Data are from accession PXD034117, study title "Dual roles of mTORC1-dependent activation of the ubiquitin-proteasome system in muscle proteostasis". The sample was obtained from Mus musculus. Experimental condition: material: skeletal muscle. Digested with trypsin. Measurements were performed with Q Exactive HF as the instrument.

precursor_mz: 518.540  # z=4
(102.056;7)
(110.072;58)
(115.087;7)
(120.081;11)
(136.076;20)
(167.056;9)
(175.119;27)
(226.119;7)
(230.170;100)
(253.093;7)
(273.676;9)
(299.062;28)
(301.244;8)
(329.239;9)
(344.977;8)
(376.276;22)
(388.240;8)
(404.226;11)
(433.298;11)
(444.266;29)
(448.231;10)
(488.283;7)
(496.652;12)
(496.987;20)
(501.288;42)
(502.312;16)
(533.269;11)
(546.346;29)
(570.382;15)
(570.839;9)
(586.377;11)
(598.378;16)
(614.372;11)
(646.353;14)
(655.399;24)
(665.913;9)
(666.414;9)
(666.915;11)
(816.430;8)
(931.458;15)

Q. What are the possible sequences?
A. [+229.1629]-VDGLSDDHK[+229.1629]IETQR [very likely]

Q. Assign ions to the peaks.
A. {"immonium E": 102.056, "immonium H": 110.072, "y1": 175.119, "whole tag": 230.170, "a1": 301.244, "b1": 329.239, "y3": 404.226, "b2": 444.266, "b3": 501.288, "y6++": 502.312, "y4": 533.269, "y7++": 570.839, "a4": 586.377, "b4": 614.372, "y5": 646.353, "b6": 816.430, "b7": 931.458}

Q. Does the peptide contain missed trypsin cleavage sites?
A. 1: after K9.

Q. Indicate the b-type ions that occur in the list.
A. b1, b2, b3, b4, b6 and b7.

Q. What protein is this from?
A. Ras-related GTP-binding protein C (Rragc, Q99K70), residues 179 to 192 (not unique: other genes encoding it, 1).